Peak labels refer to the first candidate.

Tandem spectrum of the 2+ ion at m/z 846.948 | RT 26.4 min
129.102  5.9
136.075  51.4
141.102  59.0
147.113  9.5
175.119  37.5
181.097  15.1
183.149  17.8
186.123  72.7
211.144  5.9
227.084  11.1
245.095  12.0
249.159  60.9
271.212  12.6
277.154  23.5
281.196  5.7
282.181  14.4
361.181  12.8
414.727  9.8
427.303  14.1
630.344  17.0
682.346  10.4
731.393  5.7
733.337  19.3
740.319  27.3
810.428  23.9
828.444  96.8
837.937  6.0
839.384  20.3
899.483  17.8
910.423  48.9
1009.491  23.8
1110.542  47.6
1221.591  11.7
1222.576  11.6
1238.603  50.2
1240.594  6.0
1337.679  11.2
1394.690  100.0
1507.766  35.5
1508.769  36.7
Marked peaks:
175.119	y1 +R
361.181	y3 +AD
740.319	y6 +YSE
839.384	y7 +V
910.423	y8 +A
1009.491	y9 +V
1110.542	y10 +T
1238.603	y11 +Q
1337.679	y12 +V
1394.690	y13 +G
1507.766	y14 +L
186.123	b1 +[Carbamidomethyl]-K
281.196	b2-18
282.181	b2-17
271.212	a2
837.937	prec-18(2+)
136.075	immonium Y
1508.769	y14 isotope
Peptide call: [Carbamidomethyl]-KLGVQTVAVYSEADR (85%)
Mods: carbamidomethylation on the N-terminus; Theoretical neutral mass: 1691.8842 Da; Share of listed intensity explained: 57%; Protein's organism: Homo sapiens; Order not fixed by the main ion series: Y10-E12, A13-D14

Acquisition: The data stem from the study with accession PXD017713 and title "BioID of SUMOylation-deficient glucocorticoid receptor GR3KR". Sampled organism(s): Homo sapiens. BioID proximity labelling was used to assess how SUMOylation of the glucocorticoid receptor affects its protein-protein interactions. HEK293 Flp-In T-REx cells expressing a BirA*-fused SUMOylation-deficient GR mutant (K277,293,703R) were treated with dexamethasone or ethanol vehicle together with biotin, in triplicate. Sample conditions: strain: Flp-In 293 T-REx; material: cells; genotype: BirA*-GR3KR SUMOylation-deficient glucocorticoid receptor (K277,293,703R), tetracycline-inducible; treatment: vehicle (ethanol); time: 6 h; extract: Strep-Tactin biotin pull-down. Digestion protease: trypsin. Measured on LTQ Orbitrap Elite (HCD).